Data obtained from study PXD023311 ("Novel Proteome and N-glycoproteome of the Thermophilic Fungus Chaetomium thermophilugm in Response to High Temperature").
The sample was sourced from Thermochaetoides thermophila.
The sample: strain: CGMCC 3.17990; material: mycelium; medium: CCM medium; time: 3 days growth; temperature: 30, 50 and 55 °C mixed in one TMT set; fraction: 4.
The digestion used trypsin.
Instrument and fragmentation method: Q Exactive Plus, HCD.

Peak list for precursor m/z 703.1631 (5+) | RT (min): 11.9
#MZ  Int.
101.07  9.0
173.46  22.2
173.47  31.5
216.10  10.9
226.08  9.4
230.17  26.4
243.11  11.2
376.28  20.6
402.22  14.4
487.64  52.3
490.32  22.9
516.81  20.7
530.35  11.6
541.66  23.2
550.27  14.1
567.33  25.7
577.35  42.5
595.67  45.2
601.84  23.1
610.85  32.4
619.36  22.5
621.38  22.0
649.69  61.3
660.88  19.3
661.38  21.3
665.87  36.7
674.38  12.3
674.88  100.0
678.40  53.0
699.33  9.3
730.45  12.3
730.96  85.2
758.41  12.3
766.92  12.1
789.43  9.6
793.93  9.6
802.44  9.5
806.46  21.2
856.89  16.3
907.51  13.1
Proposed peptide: (tmt)-K(tmt)SETQTSQPSASSQNQSQNQTQTSNK(tmt) - 90%
Chemical formula: C133[13C]12H242N41[15N]3O56 | Precursor mass error: +1.0 ppm | Matched intensity: 50% | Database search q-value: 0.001 | Observed mass: 3510.779 Da
Fragment ions: 101.07 -> imm Q, 216.10 -> internal SQ, 230.17 -> cleaved tag, 243.11 -> internal QN, 376.28 -> y1, 490.32 -> y2, 516.81 -> b5++, 567.33 -> b6++, 577.35 -> y3, 601.84 -> b7-H2O++, 610.85 -> b7++, 665.87 -> b8-H2O++, 674.88 -> b8++, 678.40 -> y4, 758.41 -> b10-NH3++, 766.92 -> b10++, 789.43 -> y5-NH3, 802.44 -> b11++, 806.46 -> y5, 907.51 -> y6